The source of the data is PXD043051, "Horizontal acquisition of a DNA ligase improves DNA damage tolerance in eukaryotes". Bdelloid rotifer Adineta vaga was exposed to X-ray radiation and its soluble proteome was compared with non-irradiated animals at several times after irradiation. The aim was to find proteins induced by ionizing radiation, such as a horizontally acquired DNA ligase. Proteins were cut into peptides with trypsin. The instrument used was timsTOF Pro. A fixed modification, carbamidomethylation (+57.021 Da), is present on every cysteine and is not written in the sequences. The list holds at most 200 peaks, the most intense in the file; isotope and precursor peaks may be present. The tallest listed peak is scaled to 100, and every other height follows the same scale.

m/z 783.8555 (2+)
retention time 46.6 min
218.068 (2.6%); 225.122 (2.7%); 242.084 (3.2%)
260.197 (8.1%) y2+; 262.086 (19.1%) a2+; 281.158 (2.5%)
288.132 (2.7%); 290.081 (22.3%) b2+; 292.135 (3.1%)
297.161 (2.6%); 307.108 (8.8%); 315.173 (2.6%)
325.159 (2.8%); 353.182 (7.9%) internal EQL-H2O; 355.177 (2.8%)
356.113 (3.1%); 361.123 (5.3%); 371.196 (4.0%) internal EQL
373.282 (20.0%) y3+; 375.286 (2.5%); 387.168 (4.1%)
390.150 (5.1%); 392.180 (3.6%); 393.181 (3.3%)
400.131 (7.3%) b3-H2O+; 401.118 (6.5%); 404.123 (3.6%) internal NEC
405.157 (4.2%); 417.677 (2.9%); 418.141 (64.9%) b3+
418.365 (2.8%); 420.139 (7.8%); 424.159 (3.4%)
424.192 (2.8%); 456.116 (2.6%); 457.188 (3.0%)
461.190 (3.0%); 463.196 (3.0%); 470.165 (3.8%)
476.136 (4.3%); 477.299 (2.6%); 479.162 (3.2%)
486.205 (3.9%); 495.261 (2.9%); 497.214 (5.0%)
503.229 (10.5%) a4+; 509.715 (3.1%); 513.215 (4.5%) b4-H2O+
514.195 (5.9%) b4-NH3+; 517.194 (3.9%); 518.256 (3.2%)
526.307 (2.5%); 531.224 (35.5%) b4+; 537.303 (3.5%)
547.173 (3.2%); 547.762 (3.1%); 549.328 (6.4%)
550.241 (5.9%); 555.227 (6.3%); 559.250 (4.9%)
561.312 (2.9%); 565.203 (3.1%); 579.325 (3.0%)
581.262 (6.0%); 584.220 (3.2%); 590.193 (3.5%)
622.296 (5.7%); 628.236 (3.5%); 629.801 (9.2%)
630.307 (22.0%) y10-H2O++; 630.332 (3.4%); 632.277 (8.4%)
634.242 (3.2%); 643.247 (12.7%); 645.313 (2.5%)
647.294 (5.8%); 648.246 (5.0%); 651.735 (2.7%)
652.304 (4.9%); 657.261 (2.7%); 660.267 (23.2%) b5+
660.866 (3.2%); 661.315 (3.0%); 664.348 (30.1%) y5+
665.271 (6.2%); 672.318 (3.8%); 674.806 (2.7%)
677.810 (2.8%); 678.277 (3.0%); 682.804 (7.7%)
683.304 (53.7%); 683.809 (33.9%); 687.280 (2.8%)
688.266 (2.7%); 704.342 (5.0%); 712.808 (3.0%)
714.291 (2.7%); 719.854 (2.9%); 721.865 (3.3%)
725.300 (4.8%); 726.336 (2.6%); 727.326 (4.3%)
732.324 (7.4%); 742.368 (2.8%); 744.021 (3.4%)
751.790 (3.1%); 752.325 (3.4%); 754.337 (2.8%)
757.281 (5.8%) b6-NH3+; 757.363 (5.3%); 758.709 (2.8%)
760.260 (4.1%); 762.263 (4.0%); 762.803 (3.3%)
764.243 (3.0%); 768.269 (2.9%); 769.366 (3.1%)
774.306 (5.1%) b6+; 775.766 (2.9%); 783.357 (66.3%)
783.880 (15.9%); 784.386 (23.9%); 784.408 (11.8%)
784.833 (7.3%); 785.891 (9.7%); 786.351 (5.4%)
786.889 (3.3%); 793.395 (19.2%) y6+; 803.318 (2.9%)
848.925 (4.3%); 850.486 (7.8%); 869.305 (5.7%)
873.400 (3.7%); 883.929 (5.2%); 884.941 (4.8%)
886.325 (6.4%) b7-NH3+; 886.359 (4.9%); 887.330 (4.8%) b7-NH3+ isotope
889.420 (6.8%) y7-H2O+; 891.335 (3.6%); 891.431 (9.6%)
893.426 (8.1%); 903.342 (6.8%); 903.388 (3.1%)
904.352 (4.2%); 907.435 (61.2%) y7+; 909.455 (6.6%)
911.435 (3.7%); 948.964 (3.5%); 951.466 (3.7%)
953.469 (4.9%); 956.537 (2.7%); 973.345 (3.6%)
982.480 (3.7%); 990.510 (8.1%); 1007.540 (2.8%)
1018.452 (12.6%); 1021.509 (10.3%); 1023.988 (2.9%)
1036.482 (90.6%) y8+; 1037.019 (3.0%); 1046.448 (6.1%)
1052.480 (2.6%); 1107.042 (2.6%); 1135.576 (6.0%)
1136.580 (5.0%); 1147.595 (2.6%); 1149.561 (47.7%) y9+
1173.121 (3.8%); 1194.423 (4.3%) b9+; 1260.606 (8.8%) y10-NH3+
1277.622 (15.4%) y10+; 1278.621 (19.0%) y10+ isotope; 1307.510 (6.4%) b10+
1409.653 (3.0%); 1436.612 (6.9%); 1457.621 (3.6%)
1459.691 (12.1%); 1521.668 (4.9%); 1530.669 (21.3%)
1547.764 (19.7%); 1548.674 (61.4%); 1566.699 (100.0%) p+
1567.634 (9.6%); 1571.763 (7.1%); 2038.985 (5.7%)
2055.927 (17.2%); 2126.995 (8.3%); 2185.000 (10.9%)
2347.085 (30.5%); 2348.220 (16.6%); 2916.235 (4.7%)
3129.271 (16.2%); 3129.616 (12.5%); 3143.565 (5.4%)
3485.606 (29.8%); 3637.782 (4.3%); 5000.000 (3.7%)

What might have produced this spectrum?
1. CEQLENECMLLK 99%

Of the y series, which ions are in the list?
y2, y3, y5, y6, y7, y8, y9 and y10.

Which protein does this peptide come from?
Nucleoprotein TPR (XAT740_LOCUS21007, A0A814SYC3, Adineta ricciae), residues 439 to 450 (other genes whose proteins hold it: 2).